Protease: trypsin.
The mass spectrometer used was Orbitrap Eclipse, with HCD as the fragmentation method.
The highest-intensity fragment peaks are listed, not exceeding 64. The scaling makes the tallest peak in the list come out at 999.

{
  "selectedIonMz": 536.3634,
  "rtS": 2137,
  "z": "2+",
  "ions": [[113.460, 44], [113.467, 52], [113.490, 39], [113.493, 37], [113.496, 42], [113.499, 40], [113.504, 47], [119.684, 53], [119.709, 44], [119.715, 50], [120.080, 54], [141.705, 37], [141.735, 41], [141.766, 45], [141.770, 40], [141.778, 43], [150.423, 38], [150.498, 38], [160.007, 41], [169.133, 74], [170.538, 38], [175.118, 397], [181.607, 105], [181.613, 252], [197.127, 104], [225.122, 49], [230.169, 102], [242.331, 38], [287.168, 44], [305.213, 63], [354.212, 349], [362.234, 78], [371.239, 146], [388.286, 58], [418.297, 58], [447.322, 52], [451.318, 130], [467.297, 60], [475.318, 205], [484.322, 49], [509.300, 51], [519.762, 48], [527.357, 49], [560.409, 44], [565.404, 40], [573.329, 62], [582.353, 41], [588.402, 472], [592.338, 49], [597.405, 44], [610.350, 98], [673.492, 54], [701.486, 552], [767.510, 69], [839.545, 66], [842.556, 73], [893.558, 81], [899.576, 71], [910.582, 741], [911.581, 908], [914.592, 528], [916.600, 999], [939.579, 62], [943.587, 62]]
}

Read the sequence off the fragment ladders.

The precursor m/z of 536.3634 at charge 2+ translates to a neutral mass of 1070.712 Da.

y ladder, read from the C-terminal end, beginning with water plus a proton (19.018):
y1 175.118: +156.100 = R
y3 371.239: +196.121 = maybe P + V; order not shown
y4 484.322: +113.083 = L/I
y5 597.405: +113.083 = L/I
Remaining mass between the last y ion and MH+: 474.31 = maybe A + V, or G + L/I, after taking off the terminal +304.21; order not shown

b ions: N-terminus first, starting mass one proton (1.007):
b1 362.234: +361.227 = G with the terminal +304.21
b2 475.318: +113.084 = L/I
b3 588.402: +113.084 = L/I
b4 701.486: +113.084 = L/I
From the last b ion to the whole peptide (MH+, less water): 352.22 = a gap (residues unknown)

So far the sequence reads [+304.2071]-GLLL(196.121 Da)R, with masses in place of the unread parts. Each L may be isoleucine.

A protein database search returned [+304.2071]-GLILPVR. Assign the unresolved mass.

196.121: PV, 196.121 by calculation
The peptide's calculated mass is 1070.714 Da.

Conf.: fairly confident
Fragment annotation:
m/z 175.118: y(1)
m/z 305.213: whole tag
m/z 354.212: y(3)-NH3
m/z 362.234: b(1)
m/z 371.239: y(3)
m/z 447.322: a(2)
m/z 467.297: y(4)-NH3
m/z 475.318: b(2)
m/z 484.322: y(4)
m/z 527.357: parent-H2O++
m/z 560.409: a(3)
m/z 588.402: b(3)
m/z 597.405: y(5)
m/z 673.492: a(4)
m/z 701.486: b(4)